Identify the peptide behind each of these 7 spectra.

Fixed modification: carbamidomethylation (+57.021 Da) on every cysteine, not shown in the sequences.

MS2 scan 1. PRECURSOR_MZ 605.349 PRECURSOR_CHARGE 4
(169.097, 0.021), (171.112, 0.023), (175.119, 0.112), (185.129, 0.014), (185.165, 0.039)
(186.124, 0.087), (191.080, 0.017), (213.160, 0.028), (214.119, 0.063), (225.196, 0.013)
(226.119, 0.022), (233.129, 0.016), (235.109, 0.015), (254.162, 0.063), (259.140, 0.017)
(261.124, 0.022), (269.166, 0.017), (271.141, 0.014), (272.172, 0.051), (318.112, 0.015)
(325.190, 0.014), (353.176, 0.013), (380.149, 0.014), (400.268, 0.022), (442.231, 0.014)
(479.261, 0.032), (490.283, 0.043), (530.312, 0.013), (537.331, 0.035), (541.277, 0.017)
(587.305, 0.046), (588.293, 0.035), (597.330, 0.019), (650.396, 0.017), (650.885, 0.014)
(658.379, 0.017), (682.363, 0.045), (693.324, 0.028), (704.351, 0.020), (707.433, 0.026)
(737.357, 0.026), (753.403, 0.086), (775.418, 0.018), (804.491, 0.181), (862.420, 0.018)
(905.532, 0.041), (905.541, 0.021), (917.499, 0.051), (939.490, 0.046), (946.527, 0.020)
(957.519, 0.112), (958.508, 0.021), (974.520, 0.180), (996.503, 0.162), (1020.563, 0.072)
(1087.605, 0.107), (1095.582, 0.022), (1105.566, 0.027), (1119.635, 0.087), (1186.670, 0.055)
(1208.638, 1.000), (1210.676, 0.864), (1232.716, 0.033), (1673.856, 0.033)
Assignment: GIVHRPDAQLVLVDTPGLHKPR
Estimated confidence: confident, 99%
Matched peaks: 171.112 [b2] | 175.119 [y1] | 254.162 [y2-H2O] | 269.166 [y4^2] | 272.172 [y2] | 400.268 [y3] | 537.331 [y4] | 707.433 [y6] | 775.418 [b7] | 804.491 [y7] | 905.532 [y8] | 946.527 [a9] | 974.520 [b9] | 1020.563 [y9] | 1087.605 [b10] | 1119.635 [y10] | 1186.670 [b11] | 1232.716 [y11]

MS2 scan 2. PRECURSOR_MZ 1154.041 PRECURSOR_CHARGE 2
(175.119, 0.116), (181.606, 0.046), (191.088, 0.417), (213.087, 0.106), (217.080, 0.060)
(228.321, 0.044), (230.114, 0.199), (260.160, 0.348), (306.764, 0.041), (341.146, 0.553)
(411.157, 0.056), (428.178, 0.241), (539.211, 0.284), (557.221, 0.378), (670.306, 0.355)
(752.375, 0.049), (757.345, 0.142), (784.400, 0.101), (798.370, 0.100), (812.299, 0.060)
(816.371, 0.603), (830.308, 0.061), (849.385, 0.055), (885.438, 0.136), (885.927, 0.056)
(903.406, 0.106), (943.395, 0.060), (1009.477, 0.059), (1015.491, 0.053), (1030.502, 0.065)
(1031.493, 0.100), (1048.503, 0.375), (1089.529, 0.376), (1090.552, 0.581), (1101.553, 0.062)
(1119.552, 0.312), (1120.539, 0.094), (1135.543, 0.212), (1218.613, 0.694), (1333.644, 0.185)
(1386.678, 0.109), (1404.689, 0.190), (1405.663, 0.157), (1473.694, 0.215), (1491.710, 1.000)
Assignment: KNIEGGGQTYAVDASPDQSEIQ
Estimated confidence: fairly confident, 90%
Matched peaks: 213.087 [internal PD] | 217.080 [internal SE] | 230.114 [internal QT] | 260.160 [y2] | 341.146 [internal PDQ] | 428.178 [internal SPDQ] | 557.221 [internal PDQSE] | 670.306 [internal PDQSEI] | 784.400 [b8] | 798.370 [y7-H2O] | 816.371 [y7] | 885.438 [b9] | 903.406 [y8] | 1030.502 [b10-H2O] | 1031.493 [b10-NH3] | 1048.503 [b10] | 1101.553 [b11-H2O] | 1119.552 [b11] | 1218.613 [b12] | 1333.644 [b13] | 1386.678 [b14-H2O] | 1404.689 [b14] | 1473.694 [b15-H2O] | 1491.710 [b15]

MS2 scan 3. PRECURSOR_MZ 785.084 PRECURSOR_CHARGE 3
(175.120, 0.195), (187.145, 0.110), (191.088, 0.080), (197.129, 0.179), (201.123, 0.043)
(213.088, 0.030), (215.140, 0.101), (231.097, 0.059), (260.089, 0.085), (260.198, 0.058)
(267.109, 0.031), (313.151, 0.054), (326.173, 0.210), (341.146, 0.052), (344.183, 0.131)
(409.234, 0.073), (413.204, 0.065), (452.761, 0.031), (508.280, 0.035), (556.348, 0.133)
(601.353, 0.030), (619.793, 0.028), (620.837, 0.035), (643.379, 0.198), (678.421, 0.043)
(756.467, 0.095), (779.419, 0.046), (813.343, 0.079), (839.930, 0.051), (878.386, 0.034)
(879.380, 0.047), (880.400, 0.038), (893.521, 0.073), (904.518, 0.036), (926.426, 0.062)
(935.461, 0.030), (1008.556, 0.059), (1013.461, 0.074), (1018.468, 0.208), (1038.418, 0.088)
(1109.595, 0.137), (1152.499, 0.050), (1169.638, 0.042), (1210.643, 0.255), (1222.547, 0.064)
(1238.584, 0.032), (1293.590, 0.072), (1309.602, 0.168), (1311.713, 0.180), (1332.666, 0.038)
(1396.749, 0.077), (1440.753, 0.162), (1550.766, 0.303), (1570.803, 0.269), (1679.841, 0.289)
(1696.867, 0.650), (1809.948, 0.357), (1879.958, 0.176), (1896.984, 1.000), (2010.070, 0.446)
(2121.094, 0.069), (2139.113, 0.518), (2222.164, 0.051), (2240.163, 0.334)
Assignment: ITELSIQQEAAAGHPELRPHR
Estimated confidence: confident, 99%
Matched peaks: 175.120 [y1] | 187.145 [a2] | 197.129 [b2-H2O] | 201.123 [internal LS] | 213.088 [internal TE-H2O] | 215.140 [b2] | 231.097 [internal TE] | 326.173 [b3-H2O] | 344.183 [b3] | 409.234 [y3] | 452.761 [y7^2] | 620.837 [y11^2] | 678.421 [y5] | 779.419 [prec-NH3^3] | 839.930 [y15-H2O^2] | 904.518 [y7] | 1169.638 [y10] | 1311.713 [y12] | 1440.753 [y13] | 1679.841 [y15-NH3] | 1696.867 [y15] | 1809.948 [y16] | 1879.958 [y17-NH3] | 1896.984 [y17] | 2010.070 [y18] | 2121.094 [y19-H2O] | 2139.113 [y19] | 2222.164 [y20-H2O] | 2240.163 [y20]

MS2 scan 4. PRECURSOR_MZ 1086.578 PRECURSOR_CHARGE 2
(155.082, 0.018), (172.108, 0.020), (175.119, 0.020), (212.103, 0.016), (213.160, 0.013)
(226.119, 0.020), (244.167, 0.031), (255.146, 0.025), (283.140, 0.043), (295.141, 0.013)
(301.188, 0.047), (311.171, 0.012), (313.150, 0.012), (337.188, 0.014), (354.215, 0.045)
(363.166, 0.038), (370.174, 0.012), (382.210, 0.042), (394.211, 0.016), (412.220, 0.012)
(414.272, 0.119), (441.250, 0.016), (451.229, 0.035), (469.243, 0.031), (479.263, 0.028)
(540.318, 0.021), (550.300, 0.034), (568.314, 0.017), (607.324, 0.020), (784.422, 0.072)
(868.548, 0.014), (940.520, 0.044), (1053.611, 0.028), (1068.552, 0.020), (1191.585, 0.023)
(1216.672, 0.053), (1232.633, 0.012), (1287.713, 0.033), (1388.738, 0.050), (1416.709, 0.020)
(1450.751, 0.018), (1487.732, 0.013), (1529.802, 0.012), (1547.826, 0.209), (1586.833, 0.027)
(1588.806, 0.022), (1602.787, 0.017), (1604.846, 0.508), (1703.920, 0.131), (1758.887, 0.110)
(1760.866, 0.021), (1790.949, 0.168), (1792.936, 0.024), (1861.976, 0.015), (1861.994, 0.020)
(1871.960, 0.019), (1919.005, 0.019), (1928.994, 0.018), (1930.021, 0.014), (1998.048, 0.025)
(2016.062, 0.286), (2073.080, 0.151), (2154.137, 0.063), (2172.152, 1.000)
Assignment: VGPGASVGPYAYLRPGTDLGPK
Estimated confidence: confident, 99%
Matched peaks: 155.082 [internal GP] | 212.103 [internal GPG] | 226.119 [internal PGA] | 244.167 [y2] | 283.140 [internal GPGA] | 301.188 [y3] | 311.171 [b4] | 313.150 [internal PGAS] | 354.215 [a5] | 382.210 [b5] | 412.220 [internal PGASV] | 414.272 [y4] | 441.250 [a6] | 451.229 [b6-H2O] | 469.243 [b6] | 540.318 [a7] | 550.300 [b7-H2O] | 568.314 [b7] | 607.324 [b8-H2O] | 784.422 [y8] | 940.520 [y9] | 1053.611 [y10] | 1216.672 [y11] | 1232.633 [b13] | 1287.713 [y12] | 1388.738 [b14] | 1547.826 [y14] | 1586.833 [y15-H2O] | 1604.846 [y15] | 1703.920 [y16] | 1758.887 [b18] | 1790.949 [y17] | 1861.976 [y18] | 1871.960 [b19] | 1919.005 [y19] | 1928.994 [b20] | 1998.048 [y20-H2O] | 2016.062 [y20] | 2073.080 [y21] | 2172.152 [prec]

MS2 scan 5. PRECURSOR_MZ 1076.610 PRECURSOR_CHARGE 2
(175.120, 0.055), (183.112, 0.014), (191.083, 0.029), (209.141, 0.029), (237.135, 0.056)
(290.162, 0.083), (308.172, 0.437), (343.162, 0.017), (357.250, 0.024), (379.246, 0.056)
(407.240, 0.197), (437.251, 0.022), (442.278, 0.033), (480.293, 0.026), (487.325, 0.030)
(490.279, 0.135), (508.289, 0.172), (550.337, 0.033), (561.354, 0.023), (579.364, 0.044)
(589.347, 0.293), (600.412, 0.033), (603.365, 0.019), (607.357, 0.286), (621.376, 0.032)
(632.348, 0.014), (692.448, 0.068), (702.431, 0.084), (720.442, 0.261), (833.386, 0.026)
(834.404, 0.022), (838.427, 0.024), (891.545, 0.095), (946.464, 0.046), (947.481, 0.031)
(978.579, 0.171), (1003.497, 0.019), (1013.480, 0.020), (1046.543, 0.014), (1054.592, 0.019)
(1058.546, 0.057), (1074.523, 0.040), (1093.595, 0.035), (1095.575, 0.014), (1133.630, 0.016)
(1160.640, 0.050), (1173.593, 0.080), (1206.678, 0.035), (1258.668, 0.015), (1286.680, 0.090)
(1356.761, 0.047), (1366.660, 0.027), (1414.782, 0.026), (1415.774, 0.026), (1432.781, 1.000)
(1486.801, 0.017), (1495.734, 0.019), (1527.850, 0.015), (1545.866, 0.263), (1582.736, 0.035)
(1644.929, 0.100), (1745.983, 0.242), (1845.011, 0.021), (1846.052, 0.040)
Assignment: GLHVTVIPEIDSPGHLGAVLK
Estimated confidence: confident, 99%
Matched peaks: 209.141 [internal HV-CO] | 237.135 [internal HV] | 290.162 [b3-H2O] | 308.172 [b3] | 379.246 [a4] | 407.240 [b4] | 437.251 [internal HVTV] | 480.293 [a5] | 487.325 [y5] | 490.279 [b5-H2O] | 508.289 [b5] | 579.364 [a6] | 589.347 [b6-H2O] | 600.412 [y6] | 607.357 [b6] | 692.448 [a7] | 702.431 [b7-H2O] | 720.442 [b7] | 891.545 [y9] | 978.579 [y10] | 1093.595 [y11] | 1206.678 [y12] | 1414.782 [y14-H2O] | 1415.774 [y14-H2O+i] | 1432.781 [y14] | 1527.850 [y15-H2O] | 1545.866 [y15] | 1644.929 [y16] | 1745.983 [y17]

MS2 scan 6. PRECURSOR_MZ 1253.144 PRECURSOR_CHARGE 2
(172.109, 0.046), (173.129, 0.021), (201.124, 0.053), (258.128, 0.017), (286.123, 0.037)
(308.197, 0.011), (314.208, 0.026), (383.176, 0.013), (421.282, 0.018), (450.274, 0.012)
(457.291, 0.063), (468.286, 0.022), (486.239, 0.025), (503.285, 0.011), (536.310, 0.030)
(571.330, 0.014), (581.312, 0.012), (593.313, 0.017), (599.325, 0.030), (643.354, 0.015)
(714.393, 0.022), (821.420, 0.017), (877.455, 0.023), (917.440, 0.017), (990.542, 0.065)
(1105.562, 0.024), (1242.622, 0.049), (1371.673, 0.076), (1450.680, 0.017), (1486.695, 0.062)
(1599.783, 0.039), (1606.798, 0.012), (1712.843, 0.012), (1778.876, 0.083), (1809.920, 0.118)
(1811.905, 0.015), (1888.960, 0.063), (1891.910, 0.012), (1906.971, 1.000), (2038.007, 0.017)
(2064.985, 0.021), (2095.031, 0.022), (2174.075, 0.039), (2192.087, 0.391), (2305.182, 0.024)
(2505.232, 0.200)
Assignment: SLLPGMPPLLDEHDLYAADRPGK
Estimated confidence: confident, 99%
Matched peaks: 173.129 [a2] | 201.124 [b2] | 286.123 [internal PGM] | 308.197 [internal PPL] | 314.208 [b3] | 383.176 [internal PGMP] | 421.282 [internal PPLL] | 450.274 [b5-H2O] | 457.291 [y4] | 468.286 [b5] | 536.310 [internal PPLLD] | 571.330 [a6] | 581.312 [b6-H2O] | 593.313 [internal PGMPPL] | 599.325 [b6] | 643.354 [y6] | 714.393 [y7] | 877.455 [y8] | 990.542 [y9] | 1105.562 [y10] | 1242.622 [y11] | 1371.673 [y12] | 1486.695 [y13] | 1599.783 [y14] | 1809.920 [y16] | 1888.960 [y17-H2O] | 1906.971 [y17] | 2038.007 [y18] | 2095.031 [y19] | 2174.075 [y20-H2O] | 2192.087 [y20] | 2305.182 [y21]

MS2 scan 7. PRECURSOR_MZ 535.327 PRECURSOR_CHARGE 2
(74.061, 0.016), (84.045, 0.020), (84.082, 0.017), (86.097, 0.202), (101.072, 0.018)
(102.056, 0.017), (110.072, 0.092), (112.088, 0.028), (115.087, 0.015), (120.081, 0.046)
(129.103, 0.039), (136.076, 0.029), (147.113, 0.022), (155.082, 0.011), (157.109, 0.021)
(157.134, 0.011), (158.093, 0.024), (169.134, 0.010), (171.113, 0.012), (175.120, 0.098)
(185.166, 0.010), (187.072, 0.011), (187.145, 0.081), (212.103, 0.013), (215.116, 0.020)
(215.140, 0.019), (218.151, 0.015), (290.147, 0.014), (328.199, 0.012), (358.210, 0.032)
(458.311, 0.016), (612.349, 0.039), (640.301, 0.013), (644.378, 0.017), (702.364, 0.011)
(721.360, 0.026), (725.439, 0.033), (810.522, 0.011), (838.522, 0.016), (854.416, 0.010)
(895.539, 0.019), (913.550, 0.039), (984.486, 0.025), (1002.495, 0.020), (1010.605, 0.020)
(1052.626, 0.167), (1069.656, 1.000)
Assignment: RGLVGEILGR
Estimated confidence: confident, 99%
Matched peaks: 84.045 [E-H2O immonium] | 86.097 [L/I immonium] | 102.056 [E immonium] | 112.088 [R-NH3 immonium] | 157.109 [y1-H2O] | 158.093 [y1-NH3] | 175.120 [y1] | 215.116 [y2-NH3] | 328.199 [y3-NH3] | 458.311 [y4] | 612.349 [b6] | 644.378 [y6] | 725.439 [b7] | 810.522 [a8] | 838.522 [b8] | 895.539 [b9] | 913.550 [y9] | 1069.656 [prec]

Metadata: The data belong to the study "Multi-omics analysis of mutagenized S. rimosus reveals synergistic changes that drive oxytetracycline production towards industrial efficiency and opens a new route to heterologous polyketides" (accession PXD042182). The material is from Streptomyces rimosus subsp. rimosus. Digestion was done with trypsin. Mass spectrometer: Q Exactive HF. Note that fragments of known charge are reported as if singly charged.